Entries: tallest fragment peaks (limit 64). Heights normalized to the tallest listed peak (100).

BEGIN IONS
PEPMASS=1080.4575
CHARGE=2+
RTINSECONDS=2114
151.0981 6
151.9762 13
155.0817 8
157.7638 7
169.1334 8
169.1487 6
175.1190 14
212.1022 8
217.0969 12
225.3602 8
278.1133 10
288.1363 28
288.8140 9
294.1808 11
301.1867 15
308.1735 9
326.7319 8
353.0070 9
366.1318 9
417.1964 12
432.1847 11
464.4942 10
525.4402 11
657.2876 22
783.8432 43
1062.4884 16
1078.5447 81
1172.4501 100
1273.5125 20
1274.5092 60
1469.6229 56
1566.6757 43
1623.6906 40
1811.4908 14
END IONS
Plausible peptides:
1) FSAAC[Carbamidomethyl]GPPVTPEC[Carbamidomethyl]EHC[Carbamidomethyl]GQR (very likely)
Modifications: carbamidomethylation on C5, carbamidomethylation on C13 and carbamidomethylation on C16; Elemental formula: C88H134N28O30S3; Intensity explained: 54%; Bonds covered: 7 of 18; Species: Homo sapiens; Measured neutral mass: 2158.900 Da; Residues the ladder does not order: F1-C5, P8-V9, P11-E14, H15-Q18
Annotation: [(155.0817, "int GP"), (175.1190, "y1"), (217.0969, "b2-H2O"), (288.1363, "b3-H2O"), (294.1808, "int PPV"), (657.2876, "y5"), (783.8432, "y13 2+"), (1172.4501, "y9"), (1273.5125, "y10"), (1469.6229, "y12"), (1566.6757, "y13"), (1623.6906, "y14")]

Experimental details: Organism(s): Homo sapiens. The sample: strain: HEK-293; material: cells; method: Q Exactive shotgun LC-MS/MS. Digestion of the proteins employed trypsin. The spectra were recorded with HCD fragmentation.